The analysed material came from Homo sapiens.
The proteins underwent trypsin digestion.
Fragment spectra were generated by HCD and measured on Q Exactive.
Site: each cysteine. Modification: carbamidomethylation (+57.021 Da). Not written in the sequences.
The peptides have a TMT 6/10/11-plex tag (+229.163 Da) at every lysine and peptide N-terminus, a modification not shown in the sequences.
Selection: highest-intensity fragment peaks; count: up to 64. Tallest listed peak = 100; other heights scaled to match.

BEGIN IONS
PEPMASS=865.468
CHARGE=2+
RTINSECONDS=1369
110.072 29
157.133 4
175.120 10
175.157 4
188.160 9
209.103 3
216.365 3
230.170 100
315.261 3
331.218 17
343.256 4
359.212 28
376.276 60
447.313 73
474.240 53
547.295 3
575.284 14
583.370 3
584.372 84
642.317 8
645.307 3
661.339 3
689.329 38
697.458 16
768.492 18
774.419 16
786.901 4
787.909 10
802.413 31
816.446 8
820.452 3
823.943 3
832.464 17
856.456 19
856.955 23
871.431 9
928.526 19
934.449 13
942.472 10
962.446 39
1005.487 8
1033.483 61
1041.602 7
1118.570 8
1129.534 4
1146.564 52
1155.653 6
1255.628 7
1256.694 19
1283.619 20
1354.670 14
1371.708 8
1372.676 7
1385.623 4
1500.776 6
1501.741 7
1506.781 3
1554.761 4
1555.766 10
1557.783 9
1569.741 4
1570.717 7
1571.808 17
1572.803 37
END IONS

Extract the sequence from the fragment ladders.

The precursor, m/z 865.468 with charge state 2+, has neutral mass 1728.921 Da.

The y-ion series, read from the C-terminus, with a start of 19.018 (water plus a proton):
y1 376.276: +357.258 = K(+229.16)
y2 447.313: +71.037 = A
y3 584.372: +137.059 = H
y4 697.458: +113.086 = L/I
y5 768.492: +71.034 = A
y6 928.526: +160.034 = C(+57.02)
y7 1041.602: +113.076 = L/I
y8 1155.653: +114.051 = N
y9 1256.694: +101.041 = T
y10 1371.708: +115.014 = D
MH+ minus the last y ion: 358.22 = E with the terminal +229.16

Reading the b ions from the N-terminus, with a proton (1.007) as the start:
b1 359.212: +358.205 = E with the terminal +229.16
b2 474.240: +115.028 = D
b3 575.284: +101.044 = T
b4 689.329: +114.045 = N
b5 802.413: +113.084 = L/I
b6 962.446: +160.033 = C(+57.02)
b7 1033.483: +71.037 = A
b8 1146.564: +113.081 = L/I
b9 1283.619: +137.055 = H
b10 1354.670: +71.051 = A
Delta (MH+ - H2O - last b): 357.25 = K(+229.16)

This spectrum was matched to EDTNLCAIHAK, which has a computed mass of 1728.923 Da. Telling L from I takes more than these masses.

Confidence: 0.99
Marked peaks: 230.170 [intact tag]; 584.372 [y3]; 447.313 [y2]; 1033.483 [b7]; 376.276 [y1]; 474.240 [b2]; 1146.564 [b8]; 962.446 [b6]; 689.329 [b4]; 802.413 [b5]; 110.072 [imm H]; 359.212 [b1]; 856.955 [parent-NH3^2+]; 1283.619 [b9]; 928.526 [y6]; 1256.694 [y9]; 856.456 [parent-H2O^2+]; 768.492 [y5]; 331.218 [a1]; 774.419 [a5]; 697.458 [y4]; 575.284 [b3]; 1354.670 [b10]; 934.449 [a6]; 1118.570 [a8]; 1005.487 [a7]; 1371.708 [y10]; 642.317 [b9^2+]; 1041.602 [y7]; 1255.628 [a9]; 1155.653 [y8]; 1129.534 [b8-NH3]; 547.295 [a3]; 661.339 [a4]; 209.103 [int. HA]